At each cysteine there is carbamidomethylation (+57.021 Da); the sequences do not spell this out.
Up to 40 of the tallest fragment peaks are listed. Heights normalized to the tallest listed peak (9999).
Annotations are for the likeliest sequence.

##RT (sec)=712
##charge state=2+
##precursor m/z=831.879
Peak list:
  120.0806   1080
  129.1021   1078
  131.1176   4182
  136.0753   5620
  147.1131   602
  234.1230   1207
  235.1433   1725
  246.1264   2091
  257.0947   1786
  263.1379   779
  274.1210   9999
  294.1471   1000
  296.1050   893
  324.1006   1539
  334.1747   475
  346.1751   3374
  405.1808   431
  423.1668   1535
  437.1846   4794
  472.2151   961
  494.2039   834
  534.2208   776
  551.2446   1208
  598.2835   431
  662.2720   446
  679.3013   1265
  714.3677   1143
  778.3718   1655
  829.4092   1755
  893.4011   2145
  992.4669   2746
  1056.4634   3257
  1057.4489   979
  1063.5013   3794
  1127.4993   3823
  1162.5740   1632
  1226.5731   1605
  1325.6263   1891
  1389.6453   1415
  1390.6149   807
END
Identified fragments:
y1: 147.1131
y2: 294.1471
y4: 551.2446
y5: 679.3013
y6: 778.3718
y7: 893.4011
y8: 1056.4634
y9: 1127.4993
y10: 1226.5731
y11: 1389.6453
b2: 274.1210
b3: 437.1846
y1-18: 129.1021
y3-18: 405.1808
y4-17: 534.2208
y5-17: 662.2720
y8-64: 992.4669
y9-64: 1063.5013
y10-64: 1162.5740
y11-64: 1325.6263
a2: 246.1264
internal YV-28: 235.1433
internal YV: 263.1379
internal CY-28: 296.1050
internal CY: 324.1006
internal YVA: 334.1747
internal CYV: 423.1668
internal CYVA: 494.2039
imm. Y: 136.0753
Best match: LCYVAYDVQQEM[+15.9949]K
Reliability: almost certain
Other contenders: none close
Modified residues: oxidation on M12 | Bonds covered: 10 of 12 | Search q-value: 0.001 | Protein: Actin-related protein 2 (arpB, O96621) | Position in protein: 218-230 | Taxon: Dictyostelium discoideum

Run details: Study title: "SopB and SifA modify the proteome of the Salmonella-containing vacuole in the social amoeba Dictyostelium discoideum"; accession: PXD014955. The study covers Dictyostelium discoideum and Salmonella enterica subsp. enterica serovar Typhimurium str. 14028S. The study asks how the Salmonella Typhimurium effectors SopB and SifA remodel the Salmonella-containing vacuole in the amoeba Dictyostelium discoideum. Fractions enriched in the vacuoles were isolated from amoebae infected with wild-type, sopB or sifA bacteria and analysed by gel-fractionated shotgun proteomics. Recorded for this sample: fraction: gel slice 7. Peptides were generated by digestion with trypsin. The fragmentation method was HCD, and the measurements were made on Q Exactive.